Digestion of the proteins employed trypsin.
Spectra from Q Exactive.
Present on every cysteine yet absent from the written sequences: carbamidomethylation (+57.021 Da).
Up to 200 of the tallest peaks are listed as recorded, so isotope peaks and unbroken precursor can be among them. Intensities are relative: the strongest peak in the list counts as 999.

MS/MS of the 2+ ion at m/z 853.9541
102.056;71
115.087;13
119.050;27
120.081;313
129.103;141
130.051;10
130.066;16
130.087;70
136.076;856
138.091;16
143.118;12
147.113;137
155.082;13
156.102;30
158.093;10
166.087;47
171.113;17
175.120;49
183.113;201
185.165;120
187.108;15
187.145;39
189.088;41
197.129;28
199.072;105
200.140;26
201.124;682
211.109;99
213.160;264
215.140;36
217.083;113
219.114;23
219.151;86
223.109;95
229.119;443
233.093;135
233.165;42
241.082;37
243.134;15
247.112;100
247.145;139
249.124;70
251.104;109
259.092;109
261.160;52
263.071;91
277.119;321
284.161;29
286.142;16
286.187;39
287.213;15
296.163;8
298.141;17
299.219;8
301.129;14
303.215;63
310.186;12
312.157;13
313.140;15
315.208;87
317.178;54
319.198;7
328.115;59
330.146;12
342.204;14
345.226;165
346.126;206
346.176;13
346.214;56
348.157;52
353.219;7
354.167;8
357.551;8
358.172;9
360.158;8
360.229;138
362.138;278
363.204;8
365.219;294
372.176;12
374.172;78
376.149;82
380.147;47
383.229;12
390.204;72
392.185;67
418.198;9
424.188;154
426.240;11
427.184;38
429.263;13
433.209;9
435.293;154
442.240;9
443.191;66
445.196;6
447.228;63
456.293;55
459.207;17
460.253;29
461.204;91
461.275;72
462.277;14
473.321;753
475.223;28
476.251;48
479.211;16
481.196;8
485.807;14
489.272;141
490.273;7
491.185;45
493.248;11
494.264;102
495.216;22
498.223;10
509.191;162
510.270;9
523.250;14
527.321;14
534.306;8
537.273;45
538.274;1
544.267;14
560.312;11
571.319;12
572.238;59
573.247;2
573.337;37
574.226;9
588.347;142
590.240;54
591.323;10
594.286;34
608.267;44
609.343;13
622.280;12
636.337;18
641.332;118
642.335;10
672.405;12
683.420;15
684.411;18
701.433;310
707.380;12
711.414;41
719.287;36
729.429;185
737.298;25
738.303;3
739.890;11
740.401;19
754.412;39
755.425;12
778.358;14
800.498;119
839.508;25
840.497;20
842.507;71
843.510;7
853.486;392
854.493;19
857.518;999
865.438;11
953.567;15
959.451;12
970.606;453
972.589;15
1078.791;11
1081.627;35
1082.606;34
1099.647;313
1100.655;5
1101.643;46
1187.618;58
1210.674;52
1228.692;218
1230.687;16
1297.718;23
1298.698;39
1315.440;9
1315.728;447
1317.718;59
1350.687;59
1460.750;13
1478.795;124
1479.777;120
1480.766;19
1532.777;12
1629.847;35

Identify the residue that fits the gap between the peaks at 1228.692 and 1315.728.
They sit 87.036 apart, and that matches serine (S) (residue mass 87.032).

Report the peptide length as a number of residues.
Residues: 15.

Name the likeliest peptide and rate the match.
EVYSEEIGVLDGIRK
Chance of being right: 0.99

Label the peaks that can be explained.
147.113,y1
303.215,y2
473.321,y4
588.347,y5
701.433,y6
800.498,y7
857.518,y8
429.263,y8^2+
970.606,y9
485.807,y9^2+
1099.647,y10
1228.692,y11
1315.728,y12
1478.795,y13
739.890,y13^2+
229.119,b2
392.185,b3
479.211,b4
608.267,b5
737.298,b6
129.103,y1-H2O
130.087,y1-NH3
286.187,y2-NH3
456.293,y4-NH3
571.319,y5-NH3
683.420,y6-H2O
684.411,y6-NH3
839.508,y8-H2O
840.497,y8-NH3
953.567,y9-NH3
1081.627,y10-H2O
1082.606,y10-NH3
1210.674,y11-H2O
1297.718,y12-H2O
1298.698,y12-NH3
211.109,b2-H2O
374.172,b3-H2O
461.204,b4-H2O
590.240,b5-H2O
719.287,b6-H2O
102.056,a1
201.124,a2
143.118,internal IG-CO
171.113,internal IG
185.165,internal VL-CO
189.088,internal SE-CO
199.072,internal SE-H2O
213.160,internal VL
215.140,internal EI-CO
217.083,internal SE
223.109,internal YS-CO
233.093,internal YS-H2O
241.082,internal EE-H2O
243.134,internal EI
251.104,internal YS
259.092,internal EE
286.142,internal LDG
328.115,internal SEE-H2O
346.126,internal SEE
354.167,internal EEI-H2O
362.138,internal YSE-H2O
372.176,internal EEI
380.147,internal YSE
442.240,internal DGIR
459.207,internal SEEI
509.191,internal YSEE
136.076,imm(Y)
738.303,b6 13C
1100.655,y10 13C